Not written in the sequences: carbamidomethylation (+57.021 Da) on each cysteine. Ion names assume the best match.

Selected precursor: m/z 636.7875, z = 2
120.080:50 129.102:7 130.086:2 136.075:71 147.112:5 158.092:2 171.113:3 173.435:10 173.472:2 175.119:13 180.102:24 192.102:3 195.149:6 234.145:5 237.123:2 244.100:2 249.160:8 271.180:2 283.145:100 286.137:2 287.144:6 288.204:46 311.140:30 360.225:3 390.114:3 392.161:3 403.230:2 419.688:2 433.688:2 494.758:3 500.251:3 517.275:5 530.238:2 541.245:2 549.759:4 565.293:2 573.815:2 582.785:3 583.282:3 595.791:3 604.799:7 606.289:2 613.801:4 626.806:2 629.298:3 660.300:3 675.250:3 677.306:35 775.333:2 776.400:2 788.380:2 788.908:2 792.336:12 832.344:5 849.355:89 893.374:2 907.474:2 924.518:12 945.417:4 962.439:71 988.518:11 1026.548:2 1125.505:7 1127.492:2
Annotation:
175.12,y1 +R
288.20,y2 +L
403.23,y3 +D
517.28,y4 +N
677.31,y5 +C
792.34,y6 +D
849.36,y7 +G
962.44,y8 +L
1125.51,y9 +Y
311.14,b2 +FY
158.09,y1-NH3
271.18,y2-NH3
500.25,y4-NH3
945.42,y8-NH3
283.15,a2
171.11,internal-LG
120.08,imm F
136.08,imm Y
Proposed sequence: FYLGDCNDLR
Confidence in the match: 99%
Could also be: n/a
Formula: C55H81N15O18S
Theoretical neutral mass: 1271.5605 Da
Share of listed intensity explained: 75%
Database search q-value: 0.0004
Source protein: ABC transporter, ATP-binding protein (HMPREF0397_0119, D5RA84)
Protein positions: 298-307
Species: Fusobacterium nucleatum
Measured neutral mass: 1271.560 Da
Order not fixed by the main ion series: none

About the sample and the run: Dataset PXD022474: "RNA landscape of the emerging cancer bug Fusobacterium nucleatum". The sample derives from Fusobacterium nucleatum subsp. nucleatum ATCC 23726. Experimental condition: strain: ATCC 23726. Cleavage enzyme: trypsin. Peptides were fragmented with HCD and the spectra were recorded on Orbitrap Fusion.